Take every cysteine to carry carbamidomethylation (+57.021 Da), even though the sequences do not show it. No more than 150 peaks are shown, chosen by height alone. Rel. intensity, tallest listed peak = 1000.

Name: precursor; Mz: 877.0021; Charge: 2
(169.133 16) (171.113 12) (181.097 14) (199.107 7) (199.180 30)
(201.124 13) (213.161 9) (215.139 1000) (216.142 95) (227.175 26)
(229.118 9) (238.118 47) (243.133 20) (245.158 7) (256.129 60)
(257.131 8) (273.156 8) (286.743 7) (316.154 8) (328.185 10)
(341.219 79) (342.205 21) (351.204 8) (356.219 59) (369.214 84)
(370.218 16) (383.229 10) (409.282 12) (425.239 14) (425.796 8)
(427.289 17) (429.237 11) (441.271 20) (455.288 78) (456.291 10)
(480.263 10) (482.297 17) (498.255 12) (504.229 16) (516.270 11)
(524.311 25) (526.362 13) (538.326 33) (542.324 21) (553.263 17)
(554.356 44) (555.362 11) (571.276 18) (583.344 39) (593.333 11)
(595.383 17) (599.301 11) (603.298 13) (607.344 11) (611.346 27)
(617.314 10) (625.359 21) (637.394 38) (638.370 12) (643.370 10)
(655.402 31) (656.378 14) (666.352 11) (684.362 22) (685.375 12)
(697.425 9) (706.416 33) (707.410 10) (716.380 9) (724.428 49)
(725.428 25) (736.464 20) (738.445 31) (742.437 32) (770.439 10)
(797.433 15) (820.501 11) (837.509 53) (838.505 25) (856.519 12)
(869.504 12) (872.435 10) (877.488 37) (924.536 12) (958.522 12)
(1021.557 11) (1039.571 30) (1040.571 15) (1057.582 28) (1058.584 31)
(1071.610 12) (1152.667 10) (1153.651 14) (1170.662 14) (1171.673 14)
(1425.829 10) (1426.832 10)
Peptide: LLEVVTSISDIPTGIPV
Match confidence: 0.99
Mods: none
Formula: C80H137N17O26
Matched intensity: 71%
Bond coverage: 9 of 16
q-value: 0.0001
Source protein: ADP-dependent glucokinase (ADPGK, Q9BRR6)
Residues: 278-294
Protein's organism: Homo sapiens
Termini: one end was not made by the enzyme
Order not shown by the fragments: I8-D10, P12-I15, P16-V17
Labelled peaks: internal GI at 171.113 | internal PT-H2O at 181.097 | internal PT at 199.107 | a(2) at 199.180 | internal VT at 201.124 | y(2) at 215.139 | y(2) iso1 at 216.142 | b(2) at 227.175 | internal EV at 229.118 | internal PTG-H2O at 238.118 | internal LE at 243.133 | internal PTG at 256.129 | internal PTG iso1 at 257.131 | internal EVV at 328.185 | internal LEV at 342.205 | b(3) at 356.219 | internal IPTG at 369.214 | internal IPTG iso1 at 370.218 | a(4) at 427.289 | internal EVVT at 429.237 | internal LEVV at 441.271 | b(4) at 455.288 | b(4) iso1 at 456.291 | a(5) at 526.362 | b(5) at 554.356 | b(5) iso1 at 555.362 | y(6) at 583.344 | b(6)-H2O at 637.394 | b(6) at 655.402 | b(7)-H2O at 724.428 | b(7)-H2O iso1 at 725.428 | b(7) at 742.437 | b(8)-H2O at 837.509 | b(9)-H2O at 924.536 | b(10)-H2O at 1039.571 | b(10)-H2O iso1 at 1040.571 | b(10) at 1057.582 | b(10) iso1 at 1058.584 | b(11) at 1170.662 | b(11) iso1 at 1171.673

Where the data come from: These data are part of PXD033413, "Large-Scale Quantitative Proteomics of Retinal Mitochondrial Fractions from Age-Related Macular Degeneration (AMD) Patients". Sample from Homo sapiens. Recorded for this sample: material: retinal pigment epithelium, organelle-enriched fraction; clinical group: early AMD (Minnesota Grading System stage 2). The proteins had been digested by trypsin. Instrument: Orbitrap Fusion Lumos.